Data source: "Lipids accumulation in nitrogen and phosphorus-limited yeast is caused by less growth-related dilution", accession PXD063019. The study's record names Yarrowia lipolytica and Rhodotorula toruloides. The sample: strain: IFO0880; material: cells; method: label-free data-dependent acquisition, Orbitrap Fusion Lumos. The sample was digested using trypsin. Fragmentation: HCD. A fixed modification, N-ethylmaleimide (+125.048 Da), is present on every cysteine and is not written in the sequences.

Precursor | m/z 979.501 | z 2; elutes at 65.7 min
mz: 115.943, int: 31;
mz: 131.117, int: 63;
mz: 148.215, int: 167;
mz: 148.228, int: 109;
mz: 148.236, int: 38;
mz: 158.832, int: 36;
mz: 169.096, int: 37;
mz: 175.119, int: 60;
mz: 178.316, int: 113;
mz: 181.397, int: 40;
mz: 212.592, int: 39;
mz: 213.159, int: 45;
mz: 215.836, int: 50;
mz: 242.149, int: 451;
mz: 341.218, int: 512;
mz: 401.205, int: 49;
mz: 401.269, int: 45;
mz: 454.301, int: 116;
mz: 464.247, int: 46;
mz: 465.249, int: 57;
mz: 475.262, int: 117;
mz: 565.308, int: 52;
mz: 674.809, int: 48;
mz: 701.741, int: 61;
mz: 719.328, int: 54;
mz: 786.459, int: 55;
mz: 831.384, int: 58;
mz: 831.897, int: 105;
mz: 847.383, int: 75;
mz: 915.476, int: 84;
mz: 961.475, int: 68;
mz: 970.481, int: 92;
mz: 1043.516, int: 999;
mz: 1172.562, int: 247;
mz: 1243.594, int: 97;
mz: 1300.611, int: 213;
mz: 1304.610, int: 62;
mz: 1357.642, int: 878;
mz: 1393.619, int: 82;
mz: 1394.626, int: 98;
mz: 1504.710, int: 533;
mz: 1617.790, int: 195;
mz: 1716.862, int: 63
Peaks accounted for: 175.119 -> y1, 213.159 -> internal VL, 242.149 -> b2, 341.218 -> b3, 454.301 -> b4, 475.262 -> y4, 719.328 -> y6, 786.459 -> b8, 847.383 -> y7, 915.476 -> b9, 970.481 -> p-18^2, 1043.516 -> y9, 1172.562 -> y10, 1243.594 -> y11, 1300.611 -> y12, 1357.642 -> y13, 1504.710 -> y14, 1617.790 -> y15, 1716.862 -> y16
Best match: LQVLFGGAEPVQEDAQTR (prob. 99%)
Mods: none | Elemental formula: C85H136N24O29 | Share of listed intensity explained: 76% | Bonds covered: 12 of 17 | Species: Rhodotorula toruloides